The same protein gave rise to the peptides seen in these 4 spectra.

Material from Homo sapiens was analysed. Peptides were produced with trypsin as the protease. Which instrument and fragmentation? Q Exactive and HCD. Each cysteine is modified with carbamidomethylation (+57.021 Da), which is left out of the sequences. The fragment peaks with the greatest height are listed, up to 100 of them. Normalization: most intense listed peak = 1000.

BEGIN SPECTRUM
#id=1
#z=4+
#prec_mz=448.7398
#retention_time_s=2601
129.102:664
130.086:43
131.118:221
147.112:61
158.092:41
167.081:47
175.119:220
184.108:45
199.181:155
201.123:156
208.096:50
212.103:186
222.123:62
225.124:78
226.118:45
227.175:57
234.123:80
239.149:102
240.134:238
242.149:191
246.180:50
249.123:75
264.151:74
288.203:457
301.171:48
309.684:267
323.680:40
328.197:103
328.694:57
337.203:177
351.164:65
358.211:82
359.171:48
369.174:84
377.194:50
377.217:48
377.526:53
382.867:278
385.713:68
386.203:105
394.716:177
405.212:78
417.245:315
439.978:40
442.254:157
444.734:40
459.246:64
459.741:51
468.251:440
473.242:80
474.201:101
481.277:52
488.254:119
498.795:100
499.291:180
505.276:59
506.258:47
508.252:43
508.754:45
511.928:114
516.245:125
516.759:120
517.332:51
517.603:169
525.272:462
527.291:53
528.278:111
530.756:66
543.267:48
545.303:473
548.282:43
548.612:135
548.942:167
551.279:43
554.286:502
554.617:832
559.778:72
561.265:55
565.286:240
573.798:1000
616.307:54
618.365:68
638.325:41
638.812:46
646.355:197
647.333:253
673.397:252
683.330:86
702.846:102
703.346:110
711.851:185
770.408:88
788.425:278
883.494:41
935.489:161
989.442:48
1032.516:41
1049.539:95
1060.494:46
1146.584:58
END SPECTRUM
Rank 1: LQKEFPNFDKQELR
ID confidence: very high, 99%
Competing matches: -
Ions assigned: 175.119 = y1; 288.203 = y2; 417.245 = y3; 545.303 = y4; 673.397 = y5; 337.203 = y5++; 788.425 = y6; 394.716 = y6++; 935.489 = y7; 468.251 = y7++; 1049.539 = y8; 525.272 = y8++; 1146.584 = y9; 573.798 = y9++; 382.867 = y9+++; 647.333 = y10++; 711.851 = y11++; 517.603 = y12+++; 242.149 = b2; 499.291 = b4; 646.355 = b5; 323.680 = b5++; 158.092 = y1-NH3; 527.291 = y4-H2O; 528.278 = y4-NH3; 264.151 = y4-H2O++; 328.197 = y5-H2O++; 770.408 = y6-H2O; 385.713 = y6-H2O++; 386.203 = y6-NH3++; 459.741 = y7-NH3++; 1032.516 = y8-NH3; 516.759 = y8-NH3++; 565.286 = y9-NH3++; 638.325 = y10-H2O++; 638.812 = y10-NH3++; 702.846 = y11-H2O++; 703.346 = y11-NH3++; 225.124 = b2-NH3; 481.277 = b4-H2O; 184.108 = internal PN-CO; 212.103 = internal PN; 359.171 = internal FPN; 405.212 = internal KEF; 474.201 = internal PNFD

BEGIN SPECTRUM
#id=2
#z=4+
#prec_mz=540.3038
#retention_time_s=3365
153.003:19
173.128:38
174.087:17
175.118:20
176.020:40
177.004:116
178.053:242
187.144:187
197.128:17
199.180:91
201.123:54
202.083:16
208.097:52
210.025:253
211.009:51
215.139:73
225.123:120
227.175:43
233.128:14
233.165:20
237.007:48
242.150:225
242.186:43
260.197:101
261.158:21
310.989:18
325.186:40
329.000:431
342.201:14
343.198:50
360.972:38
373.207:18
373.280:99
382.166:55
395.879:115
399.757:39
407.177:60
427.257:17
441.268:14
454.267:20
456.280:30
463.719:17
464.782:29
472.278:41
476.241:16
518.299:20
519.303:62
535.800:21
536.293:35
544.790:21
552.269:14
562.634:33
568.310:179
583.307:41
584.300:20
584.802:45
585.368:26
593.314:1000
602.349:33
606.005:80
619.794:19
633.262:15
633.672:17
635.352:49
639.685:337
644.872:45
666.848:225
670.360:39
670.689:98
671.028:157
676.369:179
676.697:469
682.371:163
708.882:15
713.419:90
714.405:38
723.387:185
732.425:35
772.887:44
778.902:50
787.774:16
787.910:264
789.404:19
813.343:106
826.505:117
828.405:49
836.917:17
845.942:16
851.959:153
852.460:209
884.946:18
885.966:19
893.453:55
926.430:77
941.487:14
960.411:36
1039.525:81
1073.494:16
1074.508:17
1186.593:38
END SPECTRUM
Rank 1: LQTLKELFPQRSDNDLLK
ID confidence: very high, 99%
Competing matches: -
Ions assigned: 260.197 = y2; 373.280 = y3; 187.144 = y3++; 602.349 = y5; 544.790 = y9++; 593.314 = y10++; 395.879 = y10+++; 666.848 = y11++; 723.387 = y12++; 787.910 = y13++; 851.959 = y14++; 568.310 = y14+++; 606.005 = y15+++; 639.685 = y16+++; 682.371 = y17+++; 242.150 = b2; 343.198 = b3; 456.280 = b4; 713.419 = b6; 826.505 = b7; 893.453 = b15++; 633.672 = b16+++; 242.186 = y2-H2O; 584.802 = y10-NH3++; 778.902 = y13-H2O++; 225.123 = b2-NH3; 325.186 = b3-H2O; 884.946 = b15-NH3++; 941.487 = b16-NH3++; 535.800 = p-H2O++++; 197.128 = internal TL-H2O; 199.180 = internal LL-CO; 215.139 = internal TL; 227.175 = internal LL; 233.165 = internal LF-CO; 261.158 = internal LF; 342.201 = internal DLL; 472.278 = internal TLKE; 518.299 = internal KELF; 852.460 = y14++ 13C

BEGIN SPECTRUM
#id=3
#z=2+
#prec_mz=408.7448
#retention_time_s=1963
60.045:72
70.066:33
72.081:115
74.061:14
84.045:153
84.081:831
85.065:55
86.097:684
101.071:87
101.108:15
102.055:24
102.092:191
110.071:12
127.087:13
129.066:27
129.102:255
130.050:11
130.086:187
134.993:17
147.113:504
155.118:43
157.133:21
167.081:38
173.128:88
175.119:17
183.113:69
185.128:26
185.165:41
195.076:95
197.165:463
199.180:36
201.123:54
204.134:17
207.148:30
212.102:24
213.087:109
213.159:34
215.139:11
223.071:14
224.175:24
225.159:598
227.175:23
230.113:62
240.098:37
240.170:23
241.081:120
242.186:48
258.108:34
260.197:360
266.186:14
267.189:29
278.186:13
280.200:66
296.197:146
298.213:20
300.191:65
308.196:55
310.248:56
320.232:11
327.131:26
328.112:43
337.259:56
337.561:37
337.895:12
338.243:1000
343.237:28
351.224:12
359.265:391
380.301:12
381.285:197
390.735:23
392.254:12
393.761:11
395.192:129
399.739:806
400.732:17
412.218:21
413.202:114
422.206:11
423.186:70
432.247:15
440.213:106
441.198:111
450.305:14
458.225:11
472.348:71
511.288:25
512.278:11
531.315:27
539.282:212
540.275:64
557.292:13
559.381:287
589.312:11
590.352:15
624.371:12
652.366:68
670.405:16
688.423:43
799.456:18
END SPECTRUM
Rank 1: QESIVLK
ID confidence: very high, 99%
Competing matches: -
Ions assigned: 147.113 = y1; 260.197 = y2; 359.265 = y3; 472.348 = y4; 559.381 = y5; 688.423 = y6; 258.108 = b2; 458.225 = b4; 557.292 = b5; 129.102 = y1-H2O; 130.086 = y1-NH3; 242.186 = y2-H2O; 240.098 = b2-H2O; 241.081 = b2-NH3; 327.131 = b3-H2O; 328.112 = b3-NH3; 440.213 = b4-H2O; 441.198 = b4-NH3; 539.282 = b5-H2O; 652.366 = b6-H2O; 101.071 = a1; 230.113 = a2; 399.739 = p-H2O++; 173.128 = internal SI-CO; 183.113 = internal SI-H2O; 185.165 = internal IV-CO; 201.123 = internal SI; 213.159 = internal IV; 300.191 = internal SIV; 60.045 = S immonium; 72.081 = V immonium; 84.045 = E-H2O immonium; 84.081 = K-NH3 immonium; 86.097 = L/I immonium; 101.108 = K immonium; 102.055 = E immonium

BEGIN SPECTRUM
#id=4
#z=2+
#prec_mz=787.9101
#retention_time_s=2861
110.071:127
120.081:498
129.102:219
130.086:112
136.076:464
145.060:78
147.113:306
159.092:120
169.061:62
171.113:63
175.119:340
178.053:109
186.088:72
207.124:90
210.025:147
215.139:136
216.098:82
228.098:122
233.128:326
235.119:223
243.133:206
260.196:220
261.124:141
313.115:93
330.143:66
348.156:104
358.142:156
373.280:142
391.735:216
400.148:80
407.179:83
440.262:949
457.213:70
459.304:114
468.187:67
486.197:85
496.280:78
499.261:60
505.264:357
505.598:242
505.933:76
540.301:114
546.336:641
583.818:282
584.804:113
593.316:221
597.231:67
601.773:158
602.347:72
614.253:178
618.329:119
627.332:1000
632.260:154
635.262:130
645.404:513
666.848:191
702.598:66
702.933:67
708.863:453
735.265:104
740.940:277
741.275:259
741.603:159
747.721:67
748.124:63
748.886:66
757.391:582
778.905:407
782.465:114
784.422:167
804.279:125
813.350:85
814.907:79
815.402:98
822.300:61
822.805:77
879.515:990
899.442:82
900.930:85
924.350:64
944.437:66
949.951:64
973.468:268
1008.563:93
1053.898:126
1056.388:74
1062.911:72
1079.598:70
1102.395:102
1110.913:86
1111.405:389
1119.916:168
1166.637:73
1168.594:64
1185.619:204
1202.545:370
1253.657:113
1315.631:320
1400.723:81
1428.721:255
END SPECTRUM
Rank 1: ELFPQRSDNDLLK
ID confidence: high, 95%
Competing matches: -
Ions assigned: 147.113 = y1; 260.196 = y2; 373.280 = y3; 602.347 = y5; 1185.619 = y10; 593.316 = y10++; 666.848 = y11++; 243.133 = b2; 973.468 = b8; 1202.545 = b10; 601.773 = b10++; 1315.631 = b11; 1428.721 = b12; 129.102 = y1-H2O; 130.086 = y1-NH3; 1168.594 = y10-NH3; 584.804 = y10-NH3++; 215.139 = a2; 1400.723 = a12; 778.905 = p-H2O++; 120.081 = F immonium

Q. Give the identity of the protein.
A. SWI/SNF-related matrix-associated actin-dependent regulator of chromatin subfamily A containing DEAD/H box 1 (SMARCAD1, Q9H4L7).

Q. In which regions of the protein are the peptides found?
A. LQTLKELFPQRSDNDLLK (162-179), ELFPQRSDNDLLK (167-179), QESIVLK (252-258), LQKEFPNFDKQELR (259-272).

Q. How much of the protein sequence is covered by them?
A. covered=39; length=1026 residues; coverage=4%